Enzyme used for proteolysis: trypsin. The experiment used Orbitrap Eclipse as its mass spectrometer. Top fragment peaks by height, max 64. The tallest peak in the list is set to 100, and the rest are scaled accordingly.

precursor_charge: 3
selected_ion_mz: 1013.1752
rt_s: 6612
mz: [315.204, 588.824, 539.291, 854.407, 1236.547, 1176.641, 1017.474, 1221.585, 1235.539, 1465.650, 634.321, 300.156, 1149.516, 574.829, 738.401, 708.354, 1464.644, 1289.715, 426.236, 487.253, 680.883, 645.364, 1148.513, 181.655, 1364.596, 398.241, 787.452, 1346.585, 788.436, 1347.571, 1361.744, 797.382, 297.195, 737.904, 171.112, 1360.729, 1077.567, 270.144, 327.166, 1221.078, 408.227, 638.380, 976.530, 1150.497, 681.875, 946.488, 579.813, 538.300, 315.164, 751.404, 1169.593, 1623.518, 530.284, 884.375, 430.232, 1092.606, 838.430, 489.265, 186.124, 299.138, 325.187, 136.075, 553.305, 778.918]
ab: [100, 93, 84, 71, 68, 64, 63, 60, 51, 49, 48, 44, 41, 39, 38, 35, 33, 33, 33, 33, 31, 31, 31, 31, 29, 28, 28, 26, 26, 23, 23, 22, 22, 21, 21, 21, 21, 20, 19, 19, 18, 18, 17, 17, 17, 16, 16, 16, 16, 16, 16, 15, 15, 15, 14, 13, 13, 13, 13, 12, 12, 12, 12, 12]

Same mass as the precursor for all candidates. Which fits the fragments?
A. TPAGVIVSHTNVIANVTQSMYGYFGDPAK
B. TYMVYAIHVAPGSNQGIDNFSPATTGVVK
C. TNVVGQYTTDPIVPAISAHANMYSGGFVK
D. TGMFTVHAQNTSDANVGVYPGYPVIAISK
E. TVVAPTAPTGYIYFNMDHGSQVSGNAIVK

Choice A, TPAGVIVSHTNVIANVTQSMYGYFGDPAK. Matching b and y ions: 23 for A, 0 for B, 1 for C, 0 for D and 2 for E.

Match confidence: 99%
Fragment assignments: 136.075 Imm-Y | 171.112 a2 | 270.144 b3 | 297.195 y3-18 | 315.204 y3 | 325.187 int(PAGV) | 327.166 b4 | 398.241 a5 | 408.227 b5-18 | 426.236 b5 | 430.232 y4 | 487.253 y5 | 530.284 b11-18^2+ | 539.291 b11^2+ | 579.813 b12-18^2+ | 588.824 b12^2+ | 634.321 y6 | 638.380 b7 | 645.364 b13^2+ | 680.883 b14^2+ | 737.904 b15^2+ | 738.401 b15^2+ isotope | 778.918 b16-17^2+ | 787.452 b16^2+ | 797.382 y7 | 854.407 y8 | 1017.474 y9 | 1077.567 b11 | 1148.513 y10 | 1149.516 y10 isotope | 1176.641 b12 | 1235.539 y11 | 1236.547 y11 isotope | 1289.715 b13 | 1346.585 y12-17 | 1464.644 y13 | 1465.650 y13 isotope